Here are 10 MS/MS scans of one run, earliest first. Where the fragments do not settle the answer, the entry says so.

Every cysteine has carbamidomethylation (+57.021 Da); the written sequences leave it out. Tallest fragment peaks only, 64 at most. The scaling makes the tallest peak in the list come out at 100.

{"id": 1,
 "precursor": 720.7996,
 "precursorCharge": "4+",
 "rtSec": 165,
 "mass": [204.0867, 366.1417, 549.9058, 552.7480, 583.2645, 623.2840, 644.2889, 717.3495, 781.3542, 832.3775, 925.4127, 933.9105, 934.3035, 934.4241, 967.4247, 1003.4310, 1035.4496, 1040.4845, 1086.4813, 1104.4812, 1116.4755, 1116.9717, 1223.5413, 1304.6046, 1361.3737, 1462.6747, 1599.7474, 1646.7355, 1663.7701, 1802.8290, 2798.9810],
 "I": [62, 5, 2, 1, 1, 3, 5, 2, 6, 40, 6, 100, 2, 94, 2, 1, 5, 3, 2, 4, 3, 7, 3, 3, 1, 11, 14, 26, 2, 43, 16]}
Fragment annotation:
204.0867  HexNAc
366.1417  HexHexNAc
552.7480  y(8)++
644.2889  y(5)
717.3495  y(6)-CH4SO
781.3542  y(6)
832.3775  Y0++
933.9105  Y1++
967.4247  y(7)
1003.4310  b(9)-NH3
1035.4496  Y2++
1040.4845  y(8)-CH4SO
1104.4812  y(8)
1116.4755  Y3++
1116.9717  Y3++ 13C
1304.6046  y(10)
1462.6747  y(12)
1663.7701  Y0
Ranked matches:
- SN[Glycan:HexNAc2Hex5]GTSIHWHGM[Oxidation]HQR, probability 0.90
Modified residues: an N-glycan of composition HexNAc2Hex5 on N2 and oxidation on M11 | Elemental formula: C115H178N28O56S | Calculated monoisotopic mass: 2879.1662 Da | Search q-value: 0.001

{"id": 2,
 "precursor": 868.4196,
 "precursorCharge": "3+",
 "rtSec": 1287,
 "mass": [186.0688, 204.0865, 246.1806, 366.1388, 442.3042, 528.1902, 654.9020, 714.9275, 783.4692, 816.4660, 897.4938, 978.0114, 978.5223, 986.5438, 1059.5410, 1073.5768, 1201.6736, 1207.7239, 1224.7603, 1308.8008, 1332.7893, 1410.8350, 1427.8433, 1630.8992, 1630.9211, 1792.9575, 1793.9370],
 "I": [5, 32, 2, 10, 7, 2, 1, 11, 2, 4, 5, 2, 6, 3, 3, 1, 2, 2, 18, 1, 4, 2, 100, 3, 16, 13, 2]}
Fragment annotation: none made
Ranked matches: no reliable match

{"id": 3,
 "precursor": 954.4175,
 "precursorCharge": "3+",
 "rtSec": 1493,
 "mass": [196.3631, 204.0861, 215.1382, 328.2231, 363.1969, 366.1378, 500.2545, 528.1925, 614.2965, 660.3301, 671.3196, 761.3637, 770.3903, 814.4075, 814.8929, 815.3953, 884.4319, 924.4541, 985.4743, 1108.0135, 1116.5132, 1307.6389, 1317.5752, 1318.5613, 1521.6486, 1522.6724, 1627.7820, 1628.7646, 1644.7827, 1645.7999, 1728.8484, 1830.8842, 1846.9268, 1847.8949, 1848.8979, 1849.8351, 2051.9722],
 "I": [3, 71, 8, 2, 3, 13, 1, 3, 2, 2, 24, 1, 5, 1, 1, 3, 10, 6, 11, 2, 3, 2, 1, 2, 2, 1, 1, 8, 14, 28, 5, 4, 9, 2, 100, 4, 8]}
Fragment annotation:
204.0861  HexNAc
215.1382  b(2)
328.2231  b(3)
363.1969  y(3)
366.1378  HexHexNAc
500.2545  y(4)
528.1925  Hex2HexNAc
614.2965  y(6)
660.3301  b(6)
671.3196  y(7)
770.3903  y(8)
884.4319  y(9)
924.4541  Y1++
985.4743  y(10)
1116.5132  y(11)
1317.5752  y(13)
1644.7827  Y0
1645.7999  Y0 13C
1847.8949  Y1
Ranked matches:
- TLISN[Glycan:HexNAc2Hex5]MTNVGGGHSTR, probability 0.90
Modified residues: an N-glycan of composition HexNAc2Hex5 on N5 | Elemental formula: C112H189N25O59S | Calculated monoisotopic mass: 2860.2278 Da | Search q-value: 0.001

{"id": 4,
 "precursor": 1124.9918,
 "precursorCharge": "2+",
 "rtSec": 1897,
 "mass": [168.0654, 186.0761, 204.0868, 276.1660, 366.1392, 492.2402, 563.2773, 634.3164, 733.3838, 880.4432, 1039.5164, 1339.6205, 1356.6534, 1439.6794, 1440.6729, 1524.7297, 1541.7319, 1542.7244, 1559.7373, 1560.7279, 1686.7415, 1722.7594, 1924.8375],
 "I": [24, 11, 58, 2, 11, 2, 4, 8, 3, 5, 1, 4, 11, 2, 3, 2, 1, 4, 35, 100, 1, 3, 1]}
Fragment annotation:
168.0654  HexNAc-2H2O
186.0761  HexNAc-H2O
204.0868  HexNAc
276.1660  y(2)
366.1392  HexHexNAc
492.2402  y(4)
563.2773  y(5)
634.3164  y(6)
733.3838  y(7)
880.4432  y(8)
1356.6534  Y0
1559.7373  Y1
Ranked matches:
- FGN[Glycan:HexNAc2Hex3]GTFVAASETR, probability 0.90
Modified residues: an N-glycan of composition HexNAc2Hex3 on N3 | Elemental formula: C93H145N19O45 | Calculated monoisotopic mass: 2247.9642 Da | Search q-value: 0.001

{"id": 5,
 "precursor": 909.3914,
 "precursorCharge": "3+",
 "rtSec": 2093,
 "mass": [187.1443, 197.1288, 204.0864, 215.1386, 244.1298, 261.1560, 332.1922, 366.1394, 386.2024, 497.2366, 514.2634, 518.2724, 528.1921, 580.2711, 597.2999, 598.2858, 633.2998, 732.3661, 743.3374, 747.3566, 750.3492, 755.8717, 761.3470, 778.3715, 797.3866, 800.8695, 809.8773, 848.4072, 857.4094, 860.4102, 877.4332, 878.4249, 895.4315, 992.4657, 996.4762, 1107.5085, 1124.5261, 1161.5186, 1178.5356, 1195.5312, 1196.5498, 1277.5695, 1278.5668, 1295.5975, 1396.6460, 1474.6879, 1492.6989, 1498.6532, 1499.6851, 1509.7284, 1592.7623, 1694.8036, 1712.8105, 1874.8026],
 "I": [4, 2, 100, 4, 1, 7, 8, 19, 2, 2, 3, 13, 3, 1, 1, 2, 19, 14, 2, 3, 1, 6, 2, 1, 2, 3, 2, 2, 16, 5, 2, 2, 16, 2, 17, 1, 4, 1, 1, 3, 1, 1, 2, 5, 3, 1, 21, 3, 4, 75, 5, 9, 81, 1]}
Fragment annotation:
187.1443  a(2)
197.1288  b(2)-H2O
204.0864  HexNAc
215.1386  b(2)
244.1298  y(2)-NH3
261.1560  y(2)
332.1922  y(3)
366.1394  HexHexNAc
386.2024  b(4)
497.2366  b(5)-NH3
514.2634  b(5)
518.2724  y(4)
528.1921  Hex2HexNAc
597.2999  b(6)-H2O
598.2858  b(6)-NH3
633.2998  y(5)
732.3661  y(6)
761.3470  b(7)-NH3
778.3715  b(7)
860.4102  b(8)-NH3
877.4332  b(8)
895.4315  y(7)
992.4657  b(9)
996.4762  y(8)
1107.5085  y(9)-NH3
1124.5261  y(9)
1161.5186  b(10)-NH3
1178.5356  b(10)
1278.5668  y(11)-NH3
1295.5975  y(11)
1396.6460  y(12)
1509.7284  Y0
1712.8105  Y1
Ranked matches:
- ITGN[Glycan:HexNAc2Hex5]QTYVDWANK, probability 0.90
Modified residues: an N-glycan of composition HexNAc2Hex5 on N4 | Elemental formula: C113H176N20O57 | Calculated monoisotopic mass: 2725.1488 Da | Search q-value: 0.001

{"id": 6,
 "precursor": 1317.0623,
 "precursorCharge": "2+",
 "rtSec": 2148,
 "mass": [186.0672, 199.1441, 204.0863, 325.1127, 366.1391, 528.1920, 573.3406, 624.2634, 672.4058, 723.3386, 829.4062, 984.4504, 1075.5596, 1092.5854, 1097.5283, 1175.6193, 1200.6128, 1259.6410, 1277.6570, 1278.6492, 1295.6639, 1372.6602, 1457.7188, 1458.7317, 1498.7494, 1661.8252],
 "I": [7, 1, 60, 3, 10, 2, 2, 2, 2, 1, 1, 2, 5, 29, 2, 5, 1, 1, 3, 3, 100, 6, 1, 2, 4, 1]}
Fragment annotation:
199.1441  b(2)
204.0863  HexNAc
366.1391  HexHexNAc
528.1920  Hex2HexNAc
573.3406  b(5)
672.4058  b(6)
1092.5854  Y0
1295.6639  Y1
1498.7494  Y2
Ranked matches:
- VVINFVCN[Glycan:HexNAc2Hex7]K, probability 0.90
Modified residues: an N-glycan of composition HexNAc2Hex7 on N8 | Elemental formula: C107H177N15O58S | Calculated monoisotopic mass: 2632.1083 Da | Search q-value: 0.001

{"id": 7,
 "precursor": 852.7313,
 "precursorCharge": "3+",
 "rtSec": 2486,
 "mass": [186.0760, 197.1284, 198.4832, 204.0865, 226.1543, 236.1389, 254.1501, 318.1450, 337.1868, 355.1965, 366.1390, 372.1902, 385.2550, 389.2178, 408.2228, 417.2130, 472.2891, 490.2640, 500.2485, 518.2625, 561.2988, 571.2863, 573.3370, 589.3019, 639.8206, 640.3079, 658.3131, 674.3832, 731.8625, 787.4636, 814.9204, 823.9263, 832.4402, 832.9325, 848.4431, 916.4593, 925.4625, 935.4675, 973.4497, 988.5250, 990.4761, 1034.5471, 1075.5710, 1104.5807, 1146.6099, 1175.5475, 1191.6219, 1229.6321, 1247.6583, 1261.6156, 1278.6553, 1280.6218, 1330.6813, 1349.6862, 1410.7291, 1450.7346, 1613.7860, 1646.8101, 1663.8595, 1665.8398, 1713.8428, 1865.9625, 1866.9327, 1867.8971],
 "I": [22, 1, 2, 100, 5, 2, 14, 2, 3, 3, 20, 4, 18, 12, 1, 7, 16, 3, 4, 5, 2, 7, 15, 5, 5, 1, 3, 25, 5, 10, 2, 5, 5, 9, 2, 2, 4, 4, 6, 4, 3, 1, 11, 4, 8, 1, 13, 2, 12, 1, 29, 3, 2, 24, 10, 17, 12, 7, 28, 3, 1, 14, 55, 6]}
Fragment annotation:
186.0760  HexNAc-H2O
197.1284  int PV
204.0865  HexNAc
226.1543  a(3)
236.1389  b(3)-H2O
254.1501  b(3)
366.1390  HexHexNAc
385.2550  y(3)
389.2178  a(4)
417.2130  b(4)
472.2891  y(4)
490.2640  a(5)
500.2485  b(5)-H2O
518.2625  b(5)
561.2988  a(6)
571.2863  b(6)-H2O
573.3370  y(5)
589.3019  b(6)
658.3131  b(7)-H2O
674.3832  y(6)
787.4636  y(7)
832.4402  Y0++
973.4497  b(10)-NH3
988.5250  y(9)
990.4761  b(10)
1075.5710  y(10)
1146.6099  y(11)
1175.5475  b(12)-NH3
1229.6321  y(12)-H2O
1247.6583  y(12)
1261.6156  b(13)-H2O
1410.7291  y(13)
1663.8595  Y0
1866.9327  Y1
Ranked matches:
- GPVYTASSN[Glycan:HexNAc2Hex3]LTTSPIR, probability 0.90
Modified residues: an N-glycan of composition HexNAc2Hex3 on N9 | Elemental formula: C106H174N22O50 | Calculated monoisotopic mass: 2555.1749 Da | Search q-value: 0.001

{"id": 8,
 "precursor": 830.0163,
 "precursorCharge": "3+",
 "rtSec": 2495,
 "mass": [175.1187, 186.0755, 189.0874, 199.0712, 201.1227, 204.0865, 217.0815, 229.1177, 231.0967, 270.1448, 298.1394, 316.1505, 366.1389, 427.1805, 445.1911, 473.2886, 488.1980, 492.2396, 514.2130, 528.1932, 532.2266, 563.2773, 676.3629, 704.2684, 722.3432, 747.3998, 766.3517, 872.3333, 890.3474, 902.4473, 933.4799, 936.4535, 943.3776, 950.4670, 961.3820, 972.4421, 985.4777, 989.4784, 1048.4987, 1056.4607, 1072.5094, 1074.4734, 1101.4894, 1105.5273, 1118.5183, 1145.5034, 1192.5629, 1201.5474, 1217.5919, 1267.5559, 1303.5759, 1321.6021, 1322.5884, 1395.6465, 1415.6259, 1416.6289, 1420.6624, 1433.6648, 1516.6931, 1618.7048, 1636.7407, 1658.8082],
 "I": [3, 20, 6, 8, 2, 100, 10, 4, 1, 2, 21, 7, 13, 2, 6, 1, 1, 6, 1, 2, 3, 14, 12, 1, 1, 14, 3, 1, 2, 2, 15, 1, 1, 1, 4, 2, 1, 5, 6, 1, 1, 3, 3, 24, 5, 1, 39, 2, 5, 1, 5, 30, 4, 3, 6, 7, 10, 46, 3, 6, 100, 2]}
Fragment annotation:
175.1187  y(1)
186.0755  HexNAc-H2O
189.0874  a(2)
199.0712  b(2)-H2O
201.1227  int TV
204.0865  HexNAc
217.0815  b(2)
229.1177  int VE
298.1394  b(3)-H2O
316.1505  b(3)
366.1389  HexHexNAc
427.1805  b(4)-H2O
445.1911  b(4)
473.2886  y(4)
514.2130  b(5)-H2O
528.1932  Hex2HexNAc
532.2266  b(5)
704.2684  b(7)
872.3333  b(8)-H2O
890.3474  b(8)
902.4473  y(8)
943.3776  b(9)-H2O
961.3820  b(9)
972.4421  y(9)-NH3
989.4784  y(9)
1056.4607  b(10)-H2O
1074.4734  b(10)
1101.4894  y(10)-NH3
1118.5183  y(10)
1145.5034  b(11)
1217.5919  y(11)
1433.6648  Y0
1636.7407  Y1
Ranked matches:
- DTVESGDWALAN[Glycan:HexNAc2Hex4]R, probability 0.90
Modified residues: an N-glycan of composition HexNAc2Hex4 on N12 | Elemental formula: C100H158N20O53 | Calculated monoisotopic mass: 2487.0283 Da | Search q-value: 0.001

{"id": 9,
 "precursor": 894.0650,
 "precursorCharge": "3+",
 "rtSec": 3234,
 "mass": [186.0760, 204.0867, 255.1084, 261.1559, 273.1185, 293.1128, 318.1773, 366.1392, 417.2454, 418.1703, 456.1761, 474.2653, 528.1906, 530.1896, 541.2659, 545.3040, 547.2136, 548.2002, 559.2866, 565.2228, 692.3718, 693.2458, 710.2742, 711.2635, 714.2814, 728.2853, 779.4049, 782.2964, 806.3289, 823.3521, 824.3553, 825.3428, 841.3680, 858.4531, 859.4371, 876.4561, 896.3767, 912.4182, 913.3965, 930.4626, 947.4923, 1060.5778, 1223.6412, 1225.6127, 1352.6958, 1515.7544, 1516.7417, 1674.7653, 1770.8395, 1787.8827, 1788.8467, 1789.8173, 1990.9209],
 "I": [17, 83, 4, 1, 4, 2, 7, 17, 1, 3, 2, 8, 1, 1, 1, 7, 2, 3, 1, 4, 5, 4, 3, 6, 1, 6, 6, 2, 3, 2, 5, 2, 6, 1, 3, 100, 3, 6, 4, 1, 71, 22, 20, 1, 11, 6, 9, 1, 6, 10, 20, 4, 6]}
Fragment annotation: none made
Ranked matches: unidentified

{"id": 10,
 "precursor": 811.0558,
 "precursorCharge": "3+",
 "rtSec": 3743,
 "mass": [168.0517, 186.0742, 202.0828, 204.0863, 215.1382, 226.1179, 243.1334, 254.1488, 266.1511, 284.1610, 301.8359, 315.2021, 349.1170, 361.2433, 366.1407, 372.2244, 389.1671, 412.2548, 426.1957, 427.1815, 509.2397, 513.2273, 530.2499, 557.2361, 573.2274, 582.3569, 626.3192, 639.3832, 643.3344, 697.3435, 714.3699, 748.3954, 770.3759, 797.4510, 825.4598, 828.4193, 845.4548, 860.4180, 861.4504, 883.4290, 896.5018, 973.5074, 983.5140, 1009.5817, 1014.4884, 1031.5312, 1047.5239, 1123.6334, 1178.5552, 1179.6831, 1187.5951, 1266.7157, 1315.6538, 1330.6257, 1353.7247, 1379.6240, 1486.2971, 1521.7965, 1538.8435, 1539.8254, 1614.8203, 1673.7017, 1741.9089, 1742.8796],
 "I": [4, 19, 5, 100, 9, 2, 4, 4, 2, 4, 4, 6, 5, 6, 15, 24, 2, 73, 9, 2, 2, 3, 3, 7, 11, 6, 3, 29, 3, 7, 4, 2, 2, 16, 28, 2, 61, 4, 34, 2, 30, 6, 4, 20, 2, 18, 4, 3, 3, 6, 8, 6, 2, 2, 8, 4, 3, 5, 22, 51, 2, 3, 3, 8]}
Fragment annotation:
186.0742  HexNAc-H2O
204.0863  HexNAc
266.1511  int PPA
315.2021  y(3)
366.1407  HexHexNAc
412.2548  y(4)
513.2273  b(6)-NH3
530.2499  b(6)
582.3569  y(6)
626.3192  b(7)-NH3
639.3832  y(7)
643.3344  b(7)
697.3435  b(8)-NH3
714.3699  b(8)
825.4598  y(8)
883.4290  b(9)-NH3
896.5018  y(9)
1009.5817  y(10)
1014.4884  b(11)
1179.6831  y(12)
1266.7157  y(13)
1538.8435  Y0
1741.9089  Y1
Ranked matches:
- N[Glycan:HexNAc2Hex3]ASSGLLAWGGLPPAK, probability 0.90
Modified residues: an N-glycan of composition HexNAc2Hex3 on N1 | Elemental formula: C104H167N21O45 | Calculated monoisotopic mass: 2430.1425 Da | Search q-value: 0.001

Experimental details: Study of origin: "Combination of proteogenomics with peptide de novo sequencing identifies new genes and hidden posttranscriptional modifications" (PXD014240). Source organism: Sordaria macrospora. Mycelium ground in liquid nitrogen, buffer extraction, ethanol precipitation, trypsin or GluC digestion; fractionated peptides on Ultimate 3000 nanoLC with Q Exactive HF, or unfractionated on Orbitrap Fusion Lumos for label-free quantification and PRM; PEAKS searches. Sample conditions: strain: R19027 (wild type); genotype: wild type; genome: PRJNA391581; material: mycelium; time: 7 days; medium: BMM liquid medium; method: trypsin digestion, pH 8. Proteolysis was carried out with trypsin.